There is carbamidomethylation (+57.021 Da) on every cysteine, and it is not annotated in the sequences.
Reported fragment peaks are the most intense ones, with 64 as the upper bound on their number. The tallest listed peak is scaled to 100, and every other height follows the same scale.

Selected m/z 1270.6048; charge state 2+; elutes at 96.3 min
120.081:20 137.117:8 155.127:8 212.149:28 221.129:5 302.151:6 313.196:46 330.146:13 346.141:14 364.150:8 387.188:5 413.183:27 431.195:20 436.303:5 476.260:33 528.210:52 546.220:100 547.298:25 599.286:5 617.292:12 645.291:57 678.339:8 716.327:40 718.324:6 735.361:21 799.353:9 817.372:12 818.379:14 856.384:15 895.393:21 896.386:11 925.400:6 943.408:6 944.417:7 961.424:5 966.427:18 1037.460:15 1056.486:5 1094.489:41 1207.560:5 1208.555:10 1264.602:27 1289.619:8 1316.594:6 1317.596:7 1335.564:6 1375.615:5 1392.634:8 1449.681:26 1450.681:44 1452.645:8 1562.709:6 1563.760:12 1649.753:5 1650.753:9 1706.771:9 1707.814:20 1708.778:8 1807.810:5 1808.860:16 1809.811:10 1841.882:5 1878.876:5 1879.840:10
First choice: QAFTDVATGSLGQGLGAACGMAYTGK[+8.0142] (very strong, 99%)
Mods: a heavy SILAC label on K26
Formula: C101[13C]6H170N28[15N]2O37S2
Cleavages seen: 16 of 25
Protein: Transketolase (TKT, P29401)
Location: 115-140
Measured neutral mass: 2539.195 Da
Peaks accounted for: 120.081 imm F | 137.117 y1-H2O | 155.127 y1 | 212.149 y2 | 313.196 y3 | 330.146 b3-NH3 | 346.141 internal FTD-H2O | 364.150 internal FTD | 387.188 internal TDVA | 431.195 b4-NH3 | 476.260 y4 | 546.220 b5-NH3 | 547.298 y5 | 645.291 b6-NH3 | 678.339 y6 | 716.327 b7-NH3 | 718.324 y7-NH3 | 735.361 y7 | 817.372 b8-NH3 | 895.393 y8 | 961.424 b10-NH3 | 966.427 y9 | 1037.460 y10 | 1094.489 y11 | 1207.560 y12 | 1264.602 y13 | 1316.594 b14-NH3 | 1317.596 b14-NH3 isotope | 1375.615 y14-NH3 | 1392.634 y14 | 1449.681 y15 | 1450.681 y15 isotope | 1878.876 y20

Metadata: Sampled organism(s): Homo sapiens. Recorded for this sample: strain: SNU-5; material: cells; health: stomach cancer; fraction: fraction 7. For digestion, trypsin was used. Fragmentation: HCD; instrument: Q Exactive.